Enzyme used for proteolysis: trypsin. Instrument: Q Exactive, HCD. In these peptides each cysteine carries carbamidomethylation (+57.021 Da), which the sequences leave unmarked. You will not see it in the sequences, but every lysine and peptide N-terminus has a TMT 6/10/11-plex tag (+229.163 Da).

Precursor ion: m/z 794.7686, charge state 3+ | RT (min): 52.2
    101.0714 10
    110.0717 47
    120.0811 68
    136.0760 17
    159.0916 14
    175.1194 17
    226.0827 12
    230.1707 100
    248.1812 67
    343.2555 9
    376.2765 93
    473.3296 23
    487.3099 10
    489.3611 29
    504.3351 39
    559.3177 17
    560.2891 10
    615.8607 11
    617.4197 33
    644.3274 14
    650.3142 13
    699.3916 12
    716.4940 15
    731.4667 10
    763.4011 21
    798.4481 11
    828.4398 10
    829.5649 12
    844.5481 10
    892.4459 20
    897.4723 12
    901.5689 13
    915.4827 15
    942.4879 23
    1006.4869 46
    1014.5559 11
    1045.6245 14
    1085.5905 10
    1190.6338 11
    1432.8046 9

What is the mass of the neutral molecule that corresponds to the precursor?
It is 2381.284 Da, since (m/z − 1.00728) × 3 gives that value.

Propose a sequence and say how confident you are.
{"M[Oxidation]WSIENIAFGSGGGLLQK": "very high, 98%"}

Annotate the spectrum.
376.2765 -> y(1) +K, 504.3351 -> y(2) +Q, 617.4197 -> y(3) +L, 844.5481 -> y(6) +GGL, 901.5689 -> y(7) +G, 1045.6245 -> y(9) +GS, 650.3142 -> b(3) +M[Oxidation]WS, 763.4011 -> b(4) +I, 892.4459 -> b(5) +E, 1006.4869 -> b(6) +N, 487.3099 -> y(2)-NH3, 942.4879 -> b(6)-CH4SO, 101.0714 -> immonium Q, 120.0811 -> immonium F, 159.0916 -> immonium W, 230.1707 -> intact tag

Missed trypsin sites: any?
Missed sites: 0.

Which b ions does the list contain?
b3, b4, b5 and b6.